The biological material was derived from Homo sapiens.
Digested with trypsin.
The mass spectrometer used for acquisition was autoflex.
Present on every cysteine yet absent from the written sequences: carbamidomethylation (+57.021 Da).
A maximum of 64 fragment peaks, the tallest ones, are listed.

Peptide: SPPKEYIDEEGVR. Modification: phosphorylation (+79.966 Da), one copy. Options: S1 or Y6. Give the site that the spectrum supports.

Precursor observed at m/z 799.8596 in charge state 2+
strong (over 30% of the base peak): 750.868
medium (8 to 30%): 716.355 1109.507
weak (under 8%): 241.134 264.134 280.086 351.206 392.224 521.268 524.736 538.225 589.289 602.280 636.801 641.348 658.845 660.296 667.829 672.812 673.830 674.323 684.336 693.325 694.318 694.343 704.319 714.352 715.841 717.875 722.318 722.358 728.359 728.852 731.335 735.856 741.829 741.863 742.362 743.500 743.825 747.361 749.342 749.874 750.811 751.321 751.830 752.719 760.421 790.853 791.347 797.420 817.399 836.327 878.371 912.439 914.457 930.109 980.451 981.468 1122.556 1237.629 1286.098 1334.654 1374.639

Supporting ion data: y11++ at 667.829, y12++ at 716.355 and y9+ at 1109.507. Fit: S1, not Y6. The modification is placed on S1, which gives S[+79.9663]PPKEYIDEEGVR.

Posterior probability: 99%
Annotated peaks:
mz,ion
589.289,y5+
704.319,y6+
817.399,y7+
1109.507,y9+
1334.654,y11+
667.829,y11++
716.355,y12++
264.134,b3-H3PO4+
392.224,b4-H3PO4+
521.268,b5-H3PO4+
684.336,b6-H3PO4+
797.420,b7-H3PO4+
878.371,b7-NH3+
912.439,b8-H3PO4+
750.868,parent-H3PO4++
790.853,parent-H2O++
791.347,parent-NH3++